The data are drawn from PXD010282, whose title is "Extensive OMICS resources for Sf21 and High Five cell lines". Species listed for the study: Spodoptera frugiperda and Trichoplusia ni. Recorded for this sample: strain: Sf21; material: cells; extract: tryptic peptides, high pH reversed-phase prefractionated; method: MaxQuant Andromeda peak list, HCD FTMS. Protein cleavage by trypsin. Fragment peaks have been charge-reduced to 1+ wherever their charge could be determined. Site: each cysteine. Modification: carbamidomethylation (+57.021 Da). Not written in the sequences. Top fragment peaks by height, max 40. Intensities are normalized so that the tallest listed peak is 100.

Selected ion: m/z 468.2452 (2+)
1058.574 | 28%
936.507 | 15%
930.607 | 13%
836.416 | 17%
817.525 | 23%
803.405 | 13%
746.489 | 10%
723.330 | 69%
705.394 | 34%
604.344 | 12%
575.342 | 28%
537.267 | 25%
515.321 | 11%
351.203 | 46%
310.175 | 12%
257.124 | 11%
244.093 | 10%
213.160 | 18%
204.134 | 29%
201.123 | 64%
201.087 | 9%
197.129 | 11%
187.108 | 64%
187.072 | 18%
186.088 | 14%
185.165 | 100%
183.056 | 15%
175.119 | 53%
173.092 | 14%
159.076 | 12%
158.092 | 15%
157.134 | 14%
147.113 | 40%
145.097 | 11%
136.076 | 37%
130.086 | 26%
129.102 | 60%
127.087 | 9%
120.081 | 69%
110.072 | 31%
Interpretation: VLGEGEFGK
Match probability: 99%
Chemical formula: C42H66N10O14; Mass error: -0.2 ppm; Backbone bonds with an ion: 6 of 8; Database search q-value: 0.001; Neutral mass: 934.476 Da; Residues whose order the peaks leave open: G3-E4, G5-E6
Assignments:
120.081  Imm-F
129.102  y1-H2O
130.086  y1-NH3
147.113  y1
159.076  GE-CO internal
185.165  a2
187.072  GE internal
187.108  y2-NH3
204.134  y2
213.160  b2
244.093  GEG internal
351.203  y3
537.267  y5
723.330  y7
836.416  y8